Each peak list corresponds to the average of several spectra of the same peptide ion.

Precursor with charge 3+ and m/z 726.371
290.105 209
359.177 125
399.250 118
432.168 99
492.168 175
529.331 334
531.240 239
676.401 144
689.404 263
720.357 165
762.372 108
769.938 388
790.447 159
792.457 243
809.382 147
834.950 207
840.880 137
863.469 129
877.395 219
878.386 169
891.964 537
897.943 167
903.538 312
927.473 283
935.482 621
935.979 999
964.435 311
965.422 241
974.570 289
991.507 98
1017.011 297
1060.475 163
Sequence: GSYSDESLQHVALNFILAGR (confidence 90%)
Monoisotopic mass: 2176.0913 Da
Interpreted peaks: y17²⁺+i at 935.979, y17²⁺ at 935.482, y16²⁺ at 891.964, y14²⁺ at 769.938, y5 at 529.331, y8 at 903.538, y18²⁺ at 1017.011, y9 at 974.570, b3-H2O at 290.105, b5-H2O at 492.168, precursor-H2O³⁺ at 720.357, y7 at 790.447, y6 at 676.401

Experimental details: The sample derives from Zea mays. The fragmentation method was CID.